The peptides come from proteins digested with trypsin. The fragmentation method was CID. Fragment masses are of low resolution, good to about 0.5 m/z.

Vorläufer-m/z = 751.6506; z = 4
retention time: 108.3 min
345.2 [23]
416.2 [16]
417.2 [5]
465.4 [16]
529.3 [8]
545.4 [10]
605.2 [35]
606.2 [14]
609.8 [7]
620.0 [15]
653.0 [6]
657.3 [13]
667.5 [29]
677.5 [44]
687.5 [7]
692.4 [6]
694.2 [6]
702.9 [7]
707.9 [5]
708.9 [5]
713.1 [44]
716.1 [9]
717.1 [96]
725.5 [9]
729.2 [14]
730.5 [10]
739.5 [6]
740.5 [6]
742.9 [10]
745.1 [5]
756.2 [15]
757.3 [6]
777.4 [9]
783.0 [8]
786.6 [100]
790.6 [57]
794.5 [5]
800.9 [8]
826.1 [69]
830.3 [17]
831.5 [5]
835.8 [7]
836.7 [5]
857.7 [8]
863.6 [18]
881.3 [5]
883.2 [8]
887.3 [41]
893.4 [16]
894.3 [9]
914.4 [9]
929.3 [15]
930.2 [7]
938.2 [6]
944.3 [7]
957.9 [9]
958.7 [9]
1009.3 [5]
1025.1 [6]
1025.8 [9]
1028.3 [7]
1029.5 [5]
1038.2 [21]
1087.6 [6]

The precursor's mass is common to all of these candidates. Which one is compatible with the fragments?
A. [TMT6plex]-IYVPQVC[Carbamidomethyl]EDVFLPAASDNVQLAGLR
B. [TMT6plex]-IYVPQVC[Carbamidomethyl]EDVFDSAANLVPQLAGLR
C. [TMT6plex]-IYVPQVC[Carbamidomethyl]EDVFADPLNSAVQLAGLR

C

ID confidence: 0.99
Fragment matches: y3 = 345.2, y4 = 416.2, y4 iso1 = 417.2, y5 = 529.3, b3 = 605.2, b3 iso1 = 606.2, y12++ = 620.0, y6 = 657.3, y13++ = 677.5, y14++ = 713.1, y7 = 756.2, y7 iso1 = 757.3, y15-H2O++ = 777.4, y15++ = 786.6, b12++ = 826.1, b5 = 830.3, y16++ = 835.8, b13++ = 883.2, y17++ = 893.4, y9 = 914.4, b6 = 929.3, b6 iso1 = 930.2, y18++ = 957.9, y19++ = 1038.2, y20++ = 1087.6